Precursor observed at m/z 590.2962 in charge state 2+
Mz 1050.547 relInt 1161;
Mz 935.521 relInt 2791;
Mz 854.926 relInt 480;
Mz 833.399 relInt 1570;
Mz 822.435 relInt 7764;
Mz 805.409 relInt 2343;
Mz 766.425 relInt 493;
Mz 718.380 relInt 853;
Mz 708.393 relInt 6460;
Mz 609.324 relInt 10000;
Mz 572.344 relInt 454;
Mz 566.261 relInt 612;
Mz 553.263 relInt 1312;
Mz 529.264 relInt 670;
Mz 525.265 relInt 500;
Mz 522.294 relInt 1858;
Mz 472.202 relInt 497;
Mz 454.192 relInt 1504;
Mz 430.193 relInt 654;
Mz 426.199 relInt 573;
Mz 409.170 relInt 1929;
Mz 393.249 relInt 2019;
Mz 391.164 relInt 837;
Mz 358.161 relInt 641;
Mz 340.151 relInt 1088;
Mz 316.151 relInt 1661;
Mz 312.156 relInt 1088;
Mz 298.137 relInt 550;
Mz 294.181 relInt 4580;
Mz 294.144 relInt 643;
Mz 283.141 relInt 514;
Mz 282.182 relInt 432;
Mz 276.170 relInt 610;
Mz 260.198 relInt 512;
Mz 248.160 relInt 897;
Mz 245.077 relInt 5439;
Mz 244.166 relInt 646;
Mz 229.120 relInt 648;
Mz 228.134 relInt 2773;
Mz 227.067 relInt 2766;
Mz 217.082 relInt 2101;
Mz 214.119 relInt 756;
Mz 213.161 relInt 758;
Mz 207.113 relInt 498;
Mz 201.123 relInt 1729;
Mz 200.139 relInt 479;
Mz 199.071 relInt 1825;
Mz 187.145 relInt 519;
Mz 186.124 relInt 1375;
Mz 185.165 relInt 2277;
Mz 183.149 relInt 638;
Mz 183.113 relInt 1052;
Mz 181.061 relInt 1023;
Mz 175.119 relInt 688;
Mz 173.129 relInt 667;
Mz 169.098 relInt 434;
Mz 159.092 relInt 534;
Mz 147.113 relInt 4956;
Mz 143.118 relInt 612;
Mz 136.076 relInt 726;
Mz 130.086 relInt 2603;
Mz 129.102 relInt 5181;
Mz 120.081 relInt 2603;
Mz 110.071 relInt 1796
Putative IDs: {"EDLNVSEVFK": "99%"}
Modifications: none
Calculated mass: 1178.5819 Da
Precursor mass error: -3.4 ppm
Explained intensity: 74%
Bonds covered: 9 of 9
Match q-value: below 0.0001
Protein: Ras-related protein Rab-23 (Rab23, P35288)
Residues: 154-163
Protein's organism: Mus musculus
Precursor neutral mass: 1178.578 Da
Residues whose order the peaks leave open: none
Fragment annotation:
120.081 immonium F
129.102 y1-H2O
130.086 y1-NH3
147.113 y1
186.124 internal NV-CO
200.139 internal LN-CO
201.123 internal DL-CO
214.119 internal NV
217.082 a2
227.067 b2-H2O
228.134 internal LN
229.120 internal DL
245.077 b2
276.170 y2-H2O
294.181 y2
298.137 internal VSE-H2O
316.151 internal VSE
340.151 b3-H2O
358.161 b3
393.249 y3
430.193 internal NVSE
454.192 b4-H2O
472.202 b4
522.294 y4
553.263 b5-H2O
609.324 y5
708.393 y6
805.409 y7-NH3
822.435 y7
935.521 y8
1050.547 y9

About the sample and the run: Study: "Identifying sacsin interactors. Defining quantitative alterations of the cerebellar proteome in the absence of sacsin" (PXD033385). Organisms in this study: Homo sapiens and Mus musculus. Sample details: strain: C57BL/6; material: cerebellum; genotype: Sacs knockout; extract: whole tissue lysate (8 M urea); method: Orbitrap Exploris 480. The peptides come from proteins digested with trypsin. Fragmentation = HCD.